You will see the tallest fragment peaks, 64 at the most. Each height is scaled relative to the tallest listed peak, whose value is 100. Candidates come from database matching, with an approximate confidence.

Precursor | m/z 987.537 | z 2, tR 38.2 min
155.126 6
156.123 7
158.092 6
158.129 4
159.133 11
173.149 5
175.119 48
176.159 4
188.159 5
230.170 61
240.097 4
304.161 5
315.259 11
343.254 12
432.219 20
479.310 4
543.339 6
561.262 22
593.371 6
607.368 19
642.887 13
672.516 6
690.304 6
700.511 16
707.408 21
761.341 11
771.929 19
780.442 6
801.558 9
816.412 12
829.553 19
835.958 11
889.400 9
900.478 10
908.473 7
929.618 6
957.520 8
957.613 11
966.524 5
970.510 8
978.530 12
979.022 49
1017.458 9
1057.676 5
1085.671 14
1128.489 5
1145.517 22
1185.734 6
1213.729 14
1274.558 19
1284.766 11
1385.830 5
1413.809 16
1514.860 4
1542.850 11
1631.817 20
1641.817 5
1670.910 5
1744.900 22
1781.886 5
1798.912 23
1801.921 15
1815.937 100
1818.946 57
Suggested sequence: (+229.16)-LK(+229.16)EQQQAEEQER, firm
PTMs: a TMT 6/10/11-plex tag on the N-terminus and a TMT 6/10/11-plex tag on K2 | Chemical formula: C77[13C]8H142N22[15N]2O29 | Theoretical neutral mass: 1973.0584 Da | Bonds covered: 11 of 11 | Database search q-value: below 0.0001
Peaks accounted for:
175.119  y1
304.161  y2
432.219  y3
561.262  y4
690.304  y5
761.341  y6
889.400  y7
1017.458  y8
1145.517  y9
1274.558  y10
1631.817  y11
816.412  y11(2+)
343.254  b1
700.511  b2
829.553  b3
957.613  b4
1085.671  b5
1213.729  b6
607.368  b6(2+)
1284.766  b7
642.887  b7(2+)
1413.809  b8
707.408  b8(2+)
1542.850  b9
771.929  b9(2+)
1670.910  b10
835.958  b10(2+)
900.478  b11(2+)
158.092  y1-NH3
1128.489  y9-NH3
315.259  a1
672.516  a2
801.558  a3
929.618  a4
1057.676  a5
1185.734  a6
1514.860  a9
978.530  precursor-H2O(2+)
979.022  precursor-NH3(2+)
230.170  cleaved tag

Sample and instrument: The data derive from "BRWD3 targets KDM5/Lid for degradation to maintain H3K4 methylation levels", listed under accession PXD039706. Biological source: Drosophila melanogaster. Conditions of this sample: material: embryos; time: 18-24 h after egg laying; extract: anti-HA immunoprecipitation; mixed conditions: BRWD3-HA IP and Oregon-R control IP, 3 replicates each. Protease used: trypsin. Instrument = Orbitrap Fusion; fragmentation = HCD.